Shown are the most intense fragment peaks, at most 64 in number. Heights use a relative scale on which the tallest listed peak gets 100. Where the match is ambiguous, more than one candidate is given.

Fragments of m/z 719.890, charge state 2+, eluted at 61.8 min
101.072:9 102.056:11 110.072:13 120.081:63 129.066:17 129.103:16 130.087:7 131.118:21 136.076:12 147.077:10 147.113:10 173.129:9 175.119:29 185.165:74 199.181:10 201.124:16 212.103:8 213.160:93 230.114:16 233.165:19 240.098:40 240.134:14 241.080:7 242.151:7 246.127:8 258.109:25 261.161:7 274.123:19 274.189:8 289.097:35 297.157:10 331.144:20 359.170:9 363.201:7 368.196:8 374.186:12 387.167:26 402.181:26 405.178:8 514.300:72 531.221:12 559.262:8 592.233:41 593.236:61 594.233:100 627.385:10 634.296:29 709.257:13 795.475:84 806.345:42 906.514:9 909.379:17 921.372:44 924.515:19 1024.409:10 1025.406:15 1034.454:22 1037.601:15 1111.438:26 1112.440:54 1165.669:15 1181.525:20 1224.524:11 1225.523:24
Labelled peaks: y1 = 147.113; y5 = 514.300; y6 = 627.385; y8 = 795.475; y9 = 924.515; y10 = 1037.601; y12 = 1165.669; b2 = 274.123; b3 = 331.144; b4 = 402.181; y1-18 = 129.103; y1-17 = 130.087; y2-17 = 201.124; y9-18 = 906.514; a2 = 246.127; a4 = 374.186; internal-GAL = 242.151; internal-C(+57.02)GA = 289.097; internal-PAQ = 297.157; internal-PAQA = 368.196; immonium Q = 101.072; immonium E = 102.056
Candidate: LC(+57.02)GALEPALPAQAK (confident, 99%)
Modified residues: carbamidomethylation on C2
Elemental formula: C63H107N17O19S
Calculated mass: 1437.7650 Da
Explained intensity: 28%
Bonds covered: 8 of 13
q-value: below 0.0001
Source protein: RAS protein activator like-3 (RASAL3, Q86YV0)
Position in protein: 446-459
Residues the ladder does not order: L1-C2, P7-A8, P10-A13

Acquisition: The sample is from Homo sapiens. The study maps proteins released by human myeloid cells undergoing TNF-induced apoptosis or necroptosis using label-free proteomics in time-course experiments. These runs are total proteomes of cells treated with vehicle, a caspase inhibitor, or TNF plus a SMAC mimetic for 1 to 7 hours. Recorded for this sample: time: 3 h; method: label-free. For digestion, trypsin was used. Fragmentation | HCD.